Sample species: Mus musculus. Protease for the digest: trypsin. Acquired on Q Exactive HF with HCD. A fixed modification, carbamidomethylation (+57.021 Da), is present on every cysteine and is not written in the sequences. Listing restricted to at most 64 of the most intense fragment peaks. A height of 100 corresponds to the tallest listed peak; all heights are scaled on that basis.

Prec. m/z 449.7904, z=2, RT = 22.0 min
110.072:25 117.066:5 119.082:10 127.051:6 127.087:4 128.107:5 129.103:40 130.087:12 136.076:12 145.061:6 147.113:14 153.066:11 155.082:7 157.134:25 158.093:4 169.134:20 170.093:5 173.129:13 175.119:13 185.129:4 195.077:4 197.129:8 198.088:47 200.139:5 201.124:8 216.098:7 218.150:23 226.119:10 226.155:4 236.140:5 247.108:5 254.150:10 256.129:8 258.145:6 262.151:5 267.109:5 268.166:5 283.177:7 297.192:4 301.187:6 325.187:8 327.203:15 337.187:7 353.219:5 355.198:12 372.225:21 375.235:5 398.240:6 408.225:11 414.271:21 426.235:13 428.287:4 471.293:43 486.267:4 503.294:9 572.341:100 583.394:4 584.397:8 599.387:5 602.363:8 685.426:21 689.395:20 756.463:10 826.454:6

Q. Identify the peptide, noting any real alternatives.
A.
1) VTVKVPQK 0.99

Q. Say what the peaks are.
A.
129.103: y1-H2O
130.087: y1-NH3
147.113: y1
173.129: a2
201.124: b2
258.145: y2-NH3
355.198: y3-NH3
372.225: y3
428.287: b4
471.293: y4
599.387: y5

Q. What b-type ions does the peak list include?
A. b2 and b4.